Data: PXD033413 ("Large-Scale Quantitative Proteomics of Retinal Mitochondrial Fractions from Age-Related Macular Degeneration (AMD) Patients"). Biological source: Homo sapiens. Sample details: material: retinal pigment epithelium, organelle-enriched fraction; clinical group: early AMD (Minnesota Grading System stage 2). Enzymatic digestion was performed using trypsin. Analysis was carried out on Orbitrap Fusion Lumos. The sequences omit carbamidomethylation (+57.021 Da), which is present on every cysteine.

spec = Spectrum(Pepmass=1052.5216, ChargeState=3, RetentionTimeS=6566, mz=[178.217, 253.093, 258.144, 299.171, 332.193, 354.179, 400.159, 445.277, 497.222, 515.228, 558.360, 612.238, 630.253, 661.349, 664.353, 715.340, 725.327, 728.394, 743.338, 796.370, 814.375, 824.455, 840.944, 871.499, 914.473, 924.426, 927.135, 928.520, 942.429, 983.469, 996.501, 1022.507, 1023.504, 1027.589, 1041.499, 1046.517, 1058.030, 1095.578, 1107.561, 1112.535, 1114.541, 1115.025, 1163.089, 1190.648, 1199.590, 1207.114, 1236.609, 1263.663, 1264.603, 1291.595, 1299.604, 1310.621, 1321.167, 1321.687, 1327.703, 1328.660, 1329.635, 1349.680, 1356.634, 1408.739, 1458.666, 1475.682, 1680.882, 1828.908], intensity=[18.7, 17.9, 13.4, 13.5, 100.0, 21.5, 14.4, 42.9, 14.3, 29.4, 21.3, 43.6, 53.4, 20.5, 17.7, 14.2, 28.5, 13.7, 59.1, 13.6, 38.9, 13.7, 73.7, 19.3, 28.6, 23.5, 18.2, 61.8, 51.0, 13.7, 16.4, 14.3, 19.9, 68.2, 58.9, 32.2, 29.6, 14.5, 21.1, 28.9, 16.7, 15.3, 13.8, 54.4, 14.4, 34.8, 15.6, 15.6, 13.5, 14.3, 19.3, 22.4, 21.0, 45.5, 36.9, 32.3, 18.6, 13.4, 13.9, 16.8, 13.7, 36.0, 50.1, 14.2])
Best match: ETFHDIAQVASEFPGAQHYVGGNAALIGQK [0.99]
Monoisotopic mass: 3154.5472 Da; Precursor error: -1.3 ppm; Intensity explained: 82%; Bonds covered: 19 of 29; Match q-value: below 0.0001; Source protein: ADP-dependent glucokinase (ADPGK, Q9BRR6); Position in protein: 137-166; Observed mass: 3154.543 Da
Fragment annotation: y3 332.193 | y4 445.277 | y5 558.360 | y9 871.499 | y10 928.520 | y11 1027.589 | y12 1190.648 | y13 1327.703 | y13++ 664.353 | y14++ 728.394 | y17 1680.882 | y17++ 840.944 | y18++ 914.473 | y20++ 1022.507 | y21++ 1058.030 | y22++ 1107.561 | y24++ 1207.114 | y25++ 1263.663 | y26++ 1321.167 | b4 515.228 | b5 630.253 | b6 743.338 | b7 814.375 | b8 942.429 | b9 1041.499 | b10 1112.535 | b11 1199.590 | b13 1475.682 | b18++ 983.469 | b20++ 1114.541 | b25++ 1299.604 | y2-NH3 258.144 | y23-NH3++ 1163.089 | b4-H2O 497.222 | b5-H2O 612.238 | b6-H2O 725.327 | b7-H2O 796.370 | b8-H2O 924.426 | b9-H2O 1023.504 | b12-H2O 1310.621 | b13-NH3 1458.666 | a6 715.340 | prec-H2O+++ 1046.517 | internal HD 253.093 | internal AQV 299.171 | internal PGAQ 354.179 | internal FHD 400.159